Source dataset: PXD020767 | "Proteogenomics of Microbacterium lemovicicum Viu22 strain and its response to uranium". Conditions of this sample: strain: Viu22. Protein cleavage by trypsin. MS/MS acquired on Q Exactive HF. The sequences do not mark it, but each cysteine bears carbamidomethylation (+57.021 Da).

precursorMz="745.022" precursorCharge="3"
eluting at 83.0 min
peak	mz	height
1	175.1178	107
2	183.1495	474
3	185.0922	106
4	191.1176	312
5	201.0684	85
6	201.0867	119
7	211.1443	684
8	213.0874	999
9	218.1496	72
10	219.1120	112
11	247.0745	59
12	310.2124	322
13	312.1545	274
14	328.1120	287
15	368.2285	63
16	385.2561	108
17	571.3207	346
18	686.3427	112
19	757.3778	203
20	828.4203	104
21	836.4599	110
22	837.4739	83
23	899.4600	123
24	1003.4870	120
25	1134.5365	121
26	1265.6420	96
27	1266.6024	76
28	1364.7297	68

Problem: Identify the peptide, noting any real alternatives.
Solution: AFEAAERDLMAEAAADGEPIR
Est. probability: 99%

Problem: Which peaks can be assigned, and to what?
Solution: {"175.1178": "y1", "385.2561": "y3", "571.3207": "y5", "686.3427": "y6", "757.3778": "y7", "828.4203": "y8", "899.4600": "y9", "219.1120": "b2", "1003.4870": "b9", "1134.5365": "b10", "368.2285": "y3-NH3", "191.1176": "a2"}

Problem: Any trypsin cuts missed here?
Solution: 1 (after R7).

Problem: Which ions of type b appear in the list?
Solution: b2, b9 and b10.

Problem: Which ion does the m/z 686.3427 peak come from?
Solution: m/z 686.3427 is due to y6, that is, the last 6 residues (DGEPIR), charge 1+.